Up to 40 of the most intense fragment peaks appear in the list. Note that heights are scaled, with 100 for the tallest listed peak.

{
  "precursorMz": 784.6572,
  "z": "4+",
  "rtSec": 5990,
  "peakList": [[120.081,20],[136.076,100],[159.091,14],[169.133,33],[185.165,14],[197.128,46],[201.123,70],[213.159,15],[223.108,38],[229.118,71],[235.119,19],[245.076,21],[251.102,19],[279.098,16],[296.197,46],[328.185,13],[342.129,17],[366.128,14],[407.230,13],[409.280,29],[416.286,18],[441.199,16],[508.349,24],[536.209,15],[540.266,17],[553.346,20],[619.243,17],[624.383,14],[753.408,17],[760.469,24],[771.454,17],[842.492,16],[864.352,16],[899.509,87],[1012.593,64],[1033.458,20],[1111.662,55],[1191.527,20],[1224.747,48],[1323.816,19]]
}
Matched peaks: y4 = 416.286, y5 = 553.346, y6 = 624.383, y7 = 771.454, y8 = 842.492, y9 = 899.509, y10 = 1012.593, y11 = 1111.662, y12 = 1224.747, y13 = 1323.816, y15++ = 760.469, b2 = 229.118, b3 = 328.185, b4-H2O = 407.230, b10-H2O = 1033.458, b12-H2O = 1191.527, a2 = 201.123, internal-VP-CO = 169.133, internal-LV-CO = 185.165, internal-VP = 197.128, internal-LV = 213.159, internal-SY-CO = 223.108, internal-PH = 235.119, internal-DE = 245.076, internal-SY = 251.102, internal-YD = 279.098, internal-PVV = 296.197, internal-DEP = 342.129, internal-SYD = 366.128, internal-PVVI = 409.280, internal-DEPV = 441.199, internal-PVVIV = 508.349, internal-PHGDE = 536.209, F immonium = 120.081, Y immonium = 136.076
Suggested sequence: DLVPHGDETSASYDEPVVIVIGAFAHGVLK
Probability: 0.90
Precursor mass error: +2.3 ppm
Intensity explained: 93%
Bond coverage: 13 of 29
Neutral mass: 3134.600 Da
Residues whose order the peaks leave open: D1-L2, P4-E15, P16-V17, G27-K30

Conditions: Species sampled: Drosophila melanogaster. Digestion was done with trypsin. Data were collected with HCD fragmentation on Q Exactive.